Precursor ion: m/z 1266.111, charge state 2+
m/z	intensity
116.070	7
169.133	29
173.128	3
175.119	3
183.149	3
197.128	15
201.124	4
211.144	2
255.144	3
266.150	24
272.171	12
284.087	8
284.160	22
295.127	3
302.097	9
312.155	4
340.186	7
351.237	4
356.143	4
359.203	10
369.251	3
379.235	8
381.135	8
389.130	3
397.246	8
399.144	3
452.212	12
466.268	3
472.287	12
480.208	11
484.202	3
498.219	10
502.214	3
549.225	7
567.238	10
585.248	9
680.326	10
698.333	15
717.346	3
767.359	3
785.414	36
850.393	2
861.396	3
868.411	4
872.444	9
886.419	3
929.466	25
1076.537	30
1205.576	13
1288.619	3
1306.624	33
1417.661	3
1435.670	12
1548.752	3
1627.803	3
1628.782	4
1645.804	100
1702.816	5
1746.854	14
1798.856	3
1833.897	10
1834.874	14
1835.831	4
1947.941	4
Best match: EGDPVSLSTPLETEFGSPSELSPR (99%)
Mods: none | Elemental formula: C109H171N27O42 | Cleavages seen: 18 of 23 | Residues the ladder does not order: E1-D3, P4-V5, P18-E20
Peak assignments: 1645.804 y(15); 785.414 y(7); 1306.624 y(12); 1076.537 y(10); 169.133 PV-CO internal; 929.466 y(9); 266.150 PVS-H2O internal; 284.160 PVS internal; 698.333 b(7); 197.128 PV internal; 1746.854 y(16); 1205.576 y(11); 1435.670 y(13); 472.287 y(4); 272.171 y(2); 480.208 b(5)-H2O; 567.238 b(6)-H2O; 1833.897 y(17); 359.203 y(3); 498.219 b(5); 680.326 b(7)-H2O; 585.248 b(6); 872.444 y(8); 302.097 b(3); 397.246 PVSL internal; 284.087 b(3)-H2O; 340.186 PLE internal; 312.155 DPV internal; 868.411 b(9)-H2O; 1628.782 y(15)-NH3; 201.124 SL internal; 1417.661 y(13)-H2O; 886.419 b(9); 175.119 y(1); 173.128 SL-CO internal; 717.346 PLETEF internal; 1627.803 y(15)-H2O; 183.149 PL-CO internal; 1288.619 y(12)-H2O; 767.359 b(8)-H2O; 255.144 y(2)-NH3; 1548.752 y(14); 211.144 PL internal

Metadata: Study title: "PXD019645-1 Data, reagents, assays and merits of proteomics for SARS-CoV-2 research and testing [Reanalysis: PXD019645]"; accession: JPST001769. Protein cleavage by trypsin. Acquisition instrument: Orbitrap Fusion Lumos.